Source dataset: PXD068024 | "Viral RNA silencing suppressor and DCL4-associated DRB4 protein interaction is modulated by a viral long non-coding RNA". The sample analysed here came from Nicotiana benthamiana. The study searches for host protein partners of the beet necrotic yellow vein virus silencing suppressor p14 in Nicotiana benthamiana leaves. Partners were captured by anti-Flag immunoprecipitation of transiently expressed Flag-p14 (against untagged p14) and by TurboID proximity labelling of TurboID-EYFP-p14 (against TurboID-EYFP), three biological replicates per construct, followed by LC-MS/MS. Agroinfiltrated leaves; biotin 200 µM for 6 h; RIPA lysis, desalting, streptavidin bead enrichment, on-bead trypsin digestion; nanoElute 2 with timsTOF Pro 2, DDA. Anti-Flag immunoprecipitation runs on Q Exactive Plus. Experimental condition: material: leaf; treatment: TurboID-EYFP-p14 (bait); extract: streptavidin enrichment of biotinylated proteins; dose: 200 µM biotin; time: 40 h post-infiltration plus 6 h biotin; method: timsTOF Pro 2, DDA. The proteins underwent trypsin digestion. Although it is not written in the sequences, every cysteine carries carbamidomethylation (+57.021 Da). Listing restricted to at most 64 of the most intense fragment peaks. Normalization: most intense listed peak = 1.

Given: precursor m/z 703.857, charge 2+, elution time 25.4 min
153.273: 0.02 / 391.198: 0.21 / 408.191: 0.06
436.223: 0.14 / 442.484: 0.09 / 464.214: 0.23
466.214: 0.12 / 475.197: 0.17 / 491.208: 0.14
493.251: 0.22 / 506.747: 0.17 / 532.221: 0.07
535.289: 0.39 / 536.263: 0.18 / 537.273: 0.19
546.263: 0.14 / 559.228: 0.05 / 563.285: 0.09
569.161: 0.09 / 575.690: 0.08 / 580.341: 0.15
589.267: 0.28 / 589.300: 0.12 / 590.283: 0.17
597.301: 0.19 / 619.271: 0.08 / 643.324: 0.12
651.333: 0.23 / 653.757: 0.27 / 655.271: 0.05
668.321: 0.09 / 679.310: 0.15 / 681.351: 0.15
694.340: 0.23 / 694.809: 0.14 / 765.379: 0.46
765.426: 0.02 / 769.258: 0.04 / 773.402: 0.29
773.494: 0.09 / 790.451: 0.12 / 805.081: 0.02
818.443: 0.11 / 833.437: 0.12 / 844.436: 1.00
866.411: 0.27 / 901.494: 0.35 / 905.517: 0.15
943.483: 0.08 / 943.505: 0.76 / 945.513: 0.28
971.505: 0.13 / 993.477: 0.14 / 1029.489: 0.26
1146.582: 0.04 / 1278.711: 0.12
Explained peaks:
  391.198 internal-YQV
  436.223 a4
  464.214 b4
  475.197 y4-NH3
  535.289 a5
  546.263 b5-NH3
  563.285 b5
  773.402 y7
  790.451 a8
  818.443 b8
  844.436 y8
  943.505 y9
Best hit: ATYQVAALPMDAR
Posterior probability: 90%
Calculated monoisotopic mass: 1405.7024 Da | Bond coverage: 4 of 12 | Order taken from the database: A1-Q4, A7-L8, P9-R13